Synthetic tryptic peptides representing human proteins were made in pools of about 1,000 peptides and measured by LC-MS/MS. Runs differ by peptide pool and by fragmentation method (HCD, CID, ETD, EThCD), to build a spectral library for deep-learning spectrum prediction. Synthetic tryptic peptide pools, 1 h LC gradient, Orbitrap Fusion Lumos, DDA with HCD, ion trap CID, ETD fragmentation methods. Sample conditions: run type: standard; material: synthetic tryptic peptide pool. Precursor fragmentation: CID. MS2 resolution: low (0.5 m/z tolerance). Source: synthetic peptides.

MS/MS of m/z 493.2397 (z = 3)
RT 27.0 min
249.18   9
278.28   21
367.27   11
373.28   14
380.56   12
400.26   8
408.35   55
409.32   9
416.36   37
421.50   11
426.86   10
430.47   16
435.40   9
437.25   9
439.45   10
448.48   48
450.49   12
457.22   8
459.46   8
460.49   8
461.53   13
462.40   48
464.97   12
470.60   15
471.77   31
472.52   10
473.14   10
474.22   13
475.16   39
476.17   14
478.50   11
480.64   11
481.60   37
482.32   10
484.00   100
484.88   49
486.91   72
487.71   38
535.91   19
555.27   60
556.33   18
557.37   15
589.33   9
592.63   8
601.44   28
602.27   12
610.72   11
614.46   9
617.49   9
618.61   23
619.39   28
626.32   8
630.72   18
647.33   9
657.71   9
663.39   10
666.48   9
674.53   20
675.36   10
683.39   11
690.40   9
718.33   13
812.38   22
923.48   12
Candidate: YLKEEPYFGM(+15.99)GK, 0.99
Mods: oxidation on M10; Elemental formula: C69H100N14O20S; Theoretical neutral mass: 1476.6959 Da; Cleavages seen: 6 of 11; Precursor neutral mass: 1476.697 Da; Specificity: one end was not made by the enzyme; Order taken from the database: Y1-L2, K3-E5, G9-G11
Identified fragments:
ion	m/z
a2	249.18
y7^2 or y4	408.35
b7^2	462.40
b8^2	535.91
y5	555.27
y5 isotope	556.33
y10^2	601.44
b5	663.39
b11^2	666.48
y6	718.33
b7	923.48